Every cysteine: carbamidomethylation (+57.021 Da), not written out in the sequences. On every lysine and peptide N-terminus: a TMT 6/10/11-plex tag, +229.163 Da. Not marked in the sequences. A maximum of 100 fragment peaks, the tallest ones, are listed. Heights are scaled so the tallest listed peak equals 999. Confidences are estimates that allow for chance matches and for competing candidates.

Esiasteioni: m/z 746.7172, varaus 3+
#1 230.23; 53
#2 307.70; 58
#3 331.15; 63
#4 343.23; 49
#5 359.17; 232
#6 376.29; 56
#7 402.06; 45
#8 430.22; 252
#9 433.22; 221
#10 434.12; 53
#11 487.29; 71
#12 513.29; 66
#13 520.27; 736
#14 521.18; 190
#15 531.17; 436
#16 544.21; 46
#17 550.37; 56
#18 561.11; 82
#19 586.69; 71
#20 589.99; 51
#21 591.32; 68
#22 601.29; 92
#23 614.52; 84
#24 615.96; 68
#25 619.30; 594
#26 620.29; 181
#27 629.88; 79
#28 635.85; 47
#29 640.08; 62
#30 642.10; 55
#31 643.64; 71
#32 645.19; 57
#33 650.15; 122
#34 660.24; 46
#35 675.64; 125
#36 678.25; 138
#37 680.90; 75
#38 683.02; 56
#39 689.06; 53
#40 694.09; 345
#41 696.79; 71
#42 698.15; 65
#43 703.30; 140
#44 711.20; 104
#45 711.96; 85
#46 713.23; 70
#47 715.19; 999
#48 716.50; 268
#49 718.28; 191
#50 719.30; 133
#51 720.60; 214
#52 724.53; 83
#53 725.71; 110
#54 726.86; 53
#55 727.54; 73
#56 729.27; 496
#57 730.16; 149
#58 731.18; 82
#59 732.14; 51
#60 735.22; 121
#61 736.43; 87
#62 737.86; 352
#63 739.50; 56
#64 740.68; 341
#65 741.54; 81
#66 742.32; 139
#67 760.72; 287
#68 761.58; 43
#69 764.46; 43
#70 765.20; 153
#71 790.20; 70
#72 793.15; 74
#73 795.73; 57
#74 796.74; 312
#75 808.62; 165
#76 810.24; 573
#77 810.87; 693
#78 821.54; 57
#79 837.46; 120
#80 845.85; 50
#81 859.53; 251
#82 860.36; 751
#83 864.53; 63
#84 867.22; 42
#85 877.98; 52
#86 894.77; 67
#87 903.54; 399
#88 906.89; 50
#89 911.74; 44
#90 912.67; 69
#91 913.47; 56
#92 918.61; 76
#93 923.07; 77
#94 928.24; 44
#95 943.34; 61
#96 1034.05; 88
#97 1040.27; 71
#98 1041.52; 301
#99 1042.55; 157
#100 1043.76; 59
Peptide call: LRDEAGGGGGTCCVVSGK (99%)
Modifications: only the fixed ones; Elemental formula: C85[13C]8H158N26[15N]2O31S2; Theoretical neutral mass: 2237.1298 Da; Mass error: -0.0 ppm; Share of listed intensity explained: 33%; From protein: Membrane-associated guanylate kinase, WW and PDZ domain-containing protein 3 (Magi3, Q9EQJ9); Position in protein: 48-65; Organism: Mus musculus; Neutral mass: 2237.130 Da; Order not fixed by the main ion series: R2-C12
Ions assigned:
  343.23 b1
  359.17 y1-NH3
  376.29 y1
  433.22 y2
  434.12 y2 isotope
  520.27 y3
  521.18 y3 isotope
  601.29 y4-H2O or b11²⁺
  619.30 y4
  620.29 y4 isotope
  680.90 b12²⁺
  718.28 y5
  740.68 prec-H2O³⁺
  760.72 b13²⁺
  810.87 b14²⁺
  860.36 b15²⁺
  903.54 b16²⁺

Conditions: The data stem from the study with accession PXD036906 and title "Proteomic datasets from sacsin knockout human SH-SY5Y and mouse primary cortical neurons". Sample from Mus musculus. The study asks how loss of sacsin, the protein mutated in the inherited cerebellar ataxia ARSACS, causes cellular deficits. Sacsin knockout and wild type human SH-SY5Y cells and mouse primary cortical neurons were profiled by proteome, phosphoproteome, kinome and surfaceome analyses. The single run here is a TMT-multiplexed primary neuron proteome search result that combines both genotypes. Enzymatic digestion was performed using trypsin. Fragmentation was carried out by CID. Low-resolution MS/MS; allow 0.5 m/z on fragment masses.